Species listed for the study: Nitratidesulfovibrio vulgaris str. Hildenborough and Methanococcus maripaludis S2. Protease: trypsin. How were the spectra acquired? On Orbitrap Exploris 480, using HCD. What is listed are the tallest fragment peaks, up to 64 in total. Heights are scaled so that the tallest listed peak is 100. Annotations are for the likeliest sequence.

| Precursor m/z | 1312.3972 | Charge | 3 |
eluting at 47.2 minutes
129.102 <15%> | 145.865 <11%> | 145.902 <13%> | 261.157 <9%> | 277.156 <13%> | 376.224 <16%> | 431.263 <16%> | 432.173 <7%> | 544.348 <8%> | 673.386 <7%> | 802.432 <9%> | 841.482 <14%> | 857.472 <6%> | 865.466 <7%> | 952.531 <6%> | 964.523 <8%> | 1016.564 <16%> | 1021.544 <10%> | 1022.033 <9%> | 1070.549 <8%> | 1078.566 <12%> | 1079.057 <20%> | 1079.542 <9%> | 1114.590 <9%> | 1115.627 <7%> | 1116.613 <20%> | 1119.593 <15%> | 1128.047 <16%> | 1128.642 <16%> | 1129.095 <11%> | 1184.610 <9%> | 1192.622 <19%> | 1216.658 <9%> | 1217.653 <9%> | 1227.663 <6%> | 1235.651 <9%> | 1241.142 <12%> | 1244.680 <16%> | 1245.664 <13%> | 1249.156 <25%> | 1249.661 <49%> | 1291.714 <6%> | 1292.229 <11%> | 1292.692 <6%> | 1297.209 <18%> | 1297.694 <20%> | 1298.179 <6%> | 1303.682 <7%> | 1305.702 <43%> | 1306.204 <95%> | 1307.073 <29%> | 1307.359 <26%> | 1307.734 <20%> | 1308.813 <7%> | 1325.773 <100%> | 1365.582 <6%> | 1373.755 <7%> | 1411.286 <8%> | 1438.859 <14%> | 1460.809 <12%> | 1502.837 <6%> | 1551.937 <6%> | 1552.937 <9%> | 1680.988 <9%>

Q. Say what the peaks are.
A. 1325.773 -> y12 | 1306.204 -> b23++ iso1 | 1249.661 -> b22++ iso1 | 1305.702 -> b23++ | 1249.156 -> b22++ | 1116.613 -> b9 | 1192.622 -> b21++ | 1297.209 -> b23-NH3++ | 1244.680 -> b11 | 1016.564 -> y9 | 376.224 -> b3 | 431.263 -> y4 | 1119.593 -> b20-NH3++ | 129.102 -> y1-H2O | 1438.859 -> y13 | 277.156 -> b2 | 1078.566 -> b19++ | 1021.544 -> b18++ | 261.157 -> y2 | 1680.988 -> y15 | 802.432 -> y7 | 1552.937 -> y14 iso1 | 964.523 -> b17++ | 544.348 -> y5 | 673.386 -> y6 | 1115.627 -> y10 | 1551.937 -> y14

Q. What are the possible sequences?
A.
  IYVIVDRQEGAKENLAQNNVELIPLVTIEELGLNK [99%]

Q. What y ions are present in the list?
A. y2, y4, y5, y6, y7, y9, y10, y12, y13, y14 and y15.

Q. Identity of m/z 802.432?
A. The peak at m/z 802.432 is y7: the last 7 residues (EELGLNK), charge 1+.

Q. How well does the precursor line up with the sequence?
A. The calculated m/z is 1312.3878, so the error is +7.2 ppm.

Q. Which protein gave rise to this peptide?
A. Orotate phosphoribosyltransferase (pyrE, Q6LX60, Methanococcus maripaludis), residues 151 to 185.